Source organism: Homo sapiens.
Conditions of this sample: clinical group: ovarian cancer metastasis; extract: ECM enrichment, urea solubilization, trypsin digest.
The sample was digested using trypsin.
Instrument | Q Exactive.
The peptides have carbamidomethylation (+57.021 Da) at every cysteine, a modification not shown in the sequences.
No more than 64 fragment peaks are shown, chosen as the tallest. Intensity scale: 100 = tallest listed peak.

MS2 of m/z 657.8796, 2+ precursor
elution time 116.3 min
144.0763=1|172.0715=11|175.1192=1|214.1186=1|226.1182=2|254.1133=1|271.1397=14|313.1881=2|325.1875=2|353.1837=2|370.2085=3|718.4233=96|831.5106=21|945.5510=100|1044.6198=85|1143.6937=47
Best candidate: (+43.01)-QVVNIPSFIVR
Estimated confidence: leaning
Measured neutral mass: 1313.745 Da
Peak labels:
ion	m/z
y8	945.5510
y6	718.4233
y9	1044.6198
y10	1143.6937
y7	831.5106
b2	271.1397
b1	172.0715
b3	370.2085
b3-NH3	353.1837
NIP internal	325.1875
VVN internal	313.1881
y1	175.1192
a1	144.0763
VN internal	214.1186
b2-NH3	254.1133